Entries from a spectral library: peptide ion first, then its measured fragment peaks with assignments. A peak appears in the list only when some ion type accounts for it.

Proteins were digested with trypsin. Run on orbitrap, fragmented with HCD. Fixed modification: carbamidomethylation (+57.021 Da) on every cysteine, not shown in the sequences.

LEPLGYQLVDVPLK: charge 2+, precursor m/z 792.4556
129.10 9 y1-H2O
130.09 9 y1-NH3
136.08 27 Y immonium
147.11 23 y1
183.15 100 internal PL-CO
211.14 42 internal PL
215.14 41 a2
227.10 5 internal EP
243.13 36 b2
268.16 22 internal PLG
340.18 6 b3
357.25 73 y3
431.23 10 internal PLGY
456.32 30 y4
462.23 6 internal LGYQ
559.29 6 internal PLGYQ
571.34 6 y5
670.41 6 y6
671.39 56 y12^2
672.37 6 internal PLGYQL
783.49 20 y7
1074.61 7 y9
1131.64 48 y10
1244.72 8 y11
Estimated confidence: 99%

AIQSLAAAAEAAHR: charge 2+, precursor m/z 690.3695
157.13 19 a2
175.12 11 y1
185.13 10 b2
216.10 11 internal QS
313.19 18 b3
382.21 19 b4-H2O
400.22 17 b4
495.29 10 b5-H2O
583.30 12 y5
589.80 12 y12-NH3^2
598.31 11 y12^2
654.33 25 y6
725.36 35 y7
796.40 43 y8
867.44 100 y9
980.54 18 y10
1067.56 44 y11
Estimated confidence: 99%

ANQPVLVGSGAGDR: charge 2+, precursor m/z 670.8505
169.06 9 b2-NH3
175.12 12 y1
186.09 11 b2
310.21 21 internal PVL
314.15 21 b3
569.30 34 y12-H2O^2
619.28 62 y7
718.34 37 y8
831.43 34 y9
930.51 17 y10
1027.55 100 y11
Estimated confidence: 99%